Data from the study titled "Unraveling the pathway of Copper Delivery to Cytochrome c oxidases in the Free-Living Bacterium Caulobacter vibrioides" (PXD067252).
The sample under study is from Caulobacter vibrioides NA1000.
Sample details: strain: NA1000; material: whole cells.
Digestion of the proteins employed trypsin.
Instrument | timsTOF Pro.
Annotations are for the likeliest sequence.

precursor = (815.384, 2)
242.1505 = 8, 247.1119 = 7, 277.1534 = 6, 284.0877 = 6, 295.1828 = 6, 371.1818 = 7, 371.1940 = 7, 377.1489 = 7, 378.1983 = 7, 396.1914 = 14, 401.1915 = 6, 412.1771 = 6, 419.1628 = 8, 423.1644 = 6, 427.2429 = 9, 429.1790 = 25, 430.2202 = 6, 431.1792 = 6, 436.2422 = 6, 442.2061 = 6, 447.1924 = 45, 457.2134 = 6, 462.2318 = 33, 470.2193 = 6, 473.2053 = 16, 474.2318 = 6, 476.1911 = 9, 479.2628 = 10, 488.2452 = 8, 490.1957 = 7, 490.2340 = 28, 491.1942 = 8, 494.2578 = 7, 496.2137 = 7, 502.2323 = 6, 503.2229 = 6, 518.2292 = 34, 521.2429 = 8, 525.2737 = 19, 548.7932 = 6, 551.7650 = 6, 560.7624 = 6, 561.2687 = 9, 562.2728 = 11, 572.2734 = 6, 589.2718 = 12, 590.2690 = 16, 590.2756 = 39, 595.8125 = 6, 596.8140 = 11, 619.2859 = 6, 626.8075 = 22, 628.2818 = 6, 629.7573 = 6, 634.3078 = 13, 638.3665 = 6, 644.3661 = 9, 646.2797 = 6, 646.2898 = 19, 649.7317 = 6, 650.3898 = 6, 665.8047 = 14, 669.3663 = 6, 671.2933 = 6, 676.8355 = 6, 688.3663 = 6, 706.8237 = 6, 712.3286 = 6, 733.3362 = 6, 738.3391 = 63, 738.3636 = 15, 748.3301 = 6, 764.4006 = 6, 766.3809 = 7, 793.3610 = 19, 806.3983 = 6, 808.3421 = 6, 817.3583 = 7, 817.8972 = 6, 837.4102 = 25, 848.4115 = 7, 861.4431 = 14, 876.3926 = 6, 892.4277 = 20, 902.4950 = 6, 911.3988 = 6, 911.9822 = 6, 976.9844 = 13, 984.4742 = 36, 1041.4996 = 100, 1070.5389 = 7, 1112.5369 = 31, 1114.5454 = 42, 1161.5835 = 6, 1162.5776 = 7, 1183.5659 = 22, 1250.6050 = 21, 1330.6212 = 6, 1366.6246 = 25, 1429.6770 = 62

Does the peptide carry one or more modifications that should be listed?
Modified: yes (oxidation on M4).

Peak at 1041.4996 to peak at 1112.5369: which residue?
The spacing of 71.0373 matches alanine (A), whose residue mass is 71.0371.

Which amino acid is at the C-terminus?
R (arginine).

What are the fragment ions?
y4 (462.2318), y6 +FE (738.3391), y7 +V (837.4102), y8 +F (984.4742), y9 +G (1041.4996), y10 +A (1112.5369), y11 +A (1183.5659), y12 +M[+15.9949] (1330.6212), y12^2 (665.8047), y13 +V (1429.6770), b4 (447.1924), b5 +A (518.2292), b6 +A (589.2718), b7 +G (646.2898), b8 +F (793.3610), b9 +V (892.4277), y13-17^2 (706.8237), b4-18 (429.1790), b7-18 (628.2818), a5 (490.2340), a6 (561.2687), internal-VM[+15.9949] (247.1119)

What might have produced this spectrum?
AEVM[+15.9949]AAGFVFEGETR [almost certain]

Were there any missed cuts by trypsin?
None were missed.

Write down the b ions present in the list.
b4, b5, b6, b7, b8 and b9.

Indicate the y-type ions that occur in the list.
y4, y6, y7, y8, y9, y10, y11, y12 and y13.